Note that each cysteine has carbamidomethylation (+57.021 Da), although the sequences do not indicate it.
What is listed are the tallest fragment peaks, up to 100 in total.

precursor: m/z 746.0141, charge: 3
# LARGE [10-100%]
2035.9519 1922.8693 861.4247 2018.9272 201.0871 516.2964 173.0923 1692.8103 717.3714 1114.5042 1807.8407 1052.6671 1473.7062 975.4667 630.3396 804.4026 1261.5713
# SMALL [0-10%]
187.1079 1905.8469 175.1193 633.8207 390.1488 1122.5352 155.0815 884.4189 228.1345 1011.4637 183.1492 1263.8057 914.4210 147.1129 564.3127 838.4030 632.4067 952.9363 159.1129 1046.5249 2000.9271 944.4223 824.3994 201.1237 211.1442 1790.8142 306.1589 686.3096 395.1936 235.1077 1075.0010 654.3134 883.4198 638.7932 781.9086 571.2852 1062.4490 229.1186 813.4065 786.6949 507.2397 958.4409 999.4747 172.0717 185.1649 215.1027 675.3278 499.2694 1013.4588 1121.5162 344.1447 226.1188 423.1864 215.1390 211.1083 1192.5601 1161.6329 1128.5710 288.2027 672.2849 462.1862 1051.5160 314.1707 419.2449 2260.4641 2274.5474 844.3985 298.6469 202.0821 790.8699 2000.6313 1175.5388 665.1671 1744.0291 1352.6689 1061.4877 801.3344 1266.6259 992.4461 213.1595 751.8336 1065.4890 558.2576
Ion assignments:
172.0717: NG internal
173.0923: a(2)
175.1193: y(1)
183.1492: PL-CO internal
201.0871: b(2)
201.1237: LD-CO internal
202.0821: SN internal
211.1442: PL internal
229.1186: LD internal
306.1589: y(2)
314.1707: b(3)
344.1447: LDD internal
419.2449: y(3)
499.2694: y(4)-NH3
516.2964: y(4)
630.3396: y(5)
717.3714: y(6)
804.4026: y(7)
813.4065: b(7)
838.4030: y(15)-NH3++
844.3985: y(8)-NH3
861.4247: y(8)
952.9363: y(17)-H2O++
958.4409: y(9)-NH3
975.4667: y(9)
999.4747: b(9)
1114.5042: b(10)
1122.5352: y(10)
1261.5713: b(11)
1692.8103: y(15)
1790.8142: y(16)-NH3
1807.8407: y(16)
1905.8469: y(17)-NH3
1922.8693: y(17)
2018.9272: y(18)-NH3
2035.9519: y(18)
Candidate: AELDDLRGEDFNGSSNPLMR [0.99]
Elemental formula: C92H146N28O35S
Bonds covered: 16 of 19
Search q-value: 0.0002
Source protein: Microtubule cross-linking factor 3 (Mtcl3, Q6NZL0)
Location: 615-634
Stretches of unproven order: A1-E2, L6-R7, G8-E9

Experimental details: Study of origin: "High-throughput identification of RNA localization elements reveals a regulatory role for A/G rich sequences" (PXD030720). The biological material was derived from Mus musculus. Recorded for this sample: material: RNA pull-down eluate from differentiated neuronal cell lysate; extract: desthiobiotinylated RNA affinity purification. The proteins were cleaved with trypsin. These spectra were measured on Q Exactive HF. Peaks come from MaxQuant's processed lists, in which most multiply charged fragments are given as 1+.